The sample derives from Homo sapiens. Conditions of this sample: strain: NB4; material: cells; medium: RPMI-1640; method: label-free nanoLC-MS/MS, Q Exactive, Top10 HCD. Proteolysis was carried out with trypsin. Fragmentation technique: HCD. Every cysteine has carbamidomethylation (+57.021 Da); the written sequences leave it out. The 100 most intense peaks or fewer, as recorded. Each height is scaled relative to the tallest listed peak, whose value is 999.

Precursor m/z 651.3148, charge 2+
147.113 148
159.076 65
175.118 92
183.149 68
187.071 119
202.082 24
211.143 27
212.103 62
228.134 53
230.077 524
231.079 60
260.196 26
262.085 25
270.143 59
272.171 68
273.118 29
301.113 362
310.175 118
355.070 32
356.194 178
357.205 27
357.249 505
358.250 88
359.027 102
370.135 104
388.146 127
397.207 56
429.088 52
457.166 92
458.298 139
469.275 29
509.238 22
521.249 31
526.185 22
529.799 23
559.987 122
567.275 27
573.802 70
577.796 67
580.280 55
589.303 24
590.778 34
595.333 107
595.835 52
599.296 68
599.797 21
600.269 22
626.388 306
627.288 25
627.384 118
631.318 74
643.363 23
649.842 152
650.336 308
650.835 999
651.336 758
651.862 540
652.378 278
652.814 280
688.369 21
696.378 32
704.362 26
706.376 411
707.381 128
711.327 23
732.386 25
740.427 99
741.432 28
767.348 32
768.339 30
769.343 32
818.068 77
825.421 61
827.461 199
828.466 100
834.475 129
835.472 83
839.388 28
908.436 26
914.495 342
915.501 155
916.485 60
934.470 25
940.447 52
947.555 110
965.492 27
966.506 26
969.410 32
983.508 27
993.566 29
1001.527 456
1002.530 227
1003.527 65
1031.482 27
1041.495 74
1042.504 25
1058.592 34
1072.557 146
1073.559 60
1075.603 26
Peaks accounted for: {"147.113": "y1", "260.196": "y2", "357.249": "y3", "458.298": "y4", "626.388": "y6", "740.427": "y7", "827.461": "y8", "914.495": "y9", "1001.527": "y10", "1072.557": "y11", "230.077": "b2", "301.113": "b3", "388.146": "b4", "983.508": "y10-H2O", "370.135": "b4-H2O", "457.166": "b5-H2O", "202.082": "a2", "273.118": "a3", "159.076": "internal-AS", "183.149": "internal-PI-CO", "211.143": "internal-PI", "212.103": "internal-NP", "270.143": "internal-PAT", "231.079": "b2 13C", "358.250": "y3 13C", "741.432": "y7 13C", "828.466": "y8 13C", "915.501": "y9 13C", "1002.530": "y10 13C", "1003.527": "y10 13C2", "1073.559": "y11 13C"}
Top hit: [Carbamyl]-GEASSSNPATPIK (90%)
Chemical formula: C53H88N16O22
Monoisotopic mass: 1300.6259 Da
Precursor error: -8.3 ppm
Protein: Golgin subfamily A member 3 (GOLGA3, Q08378)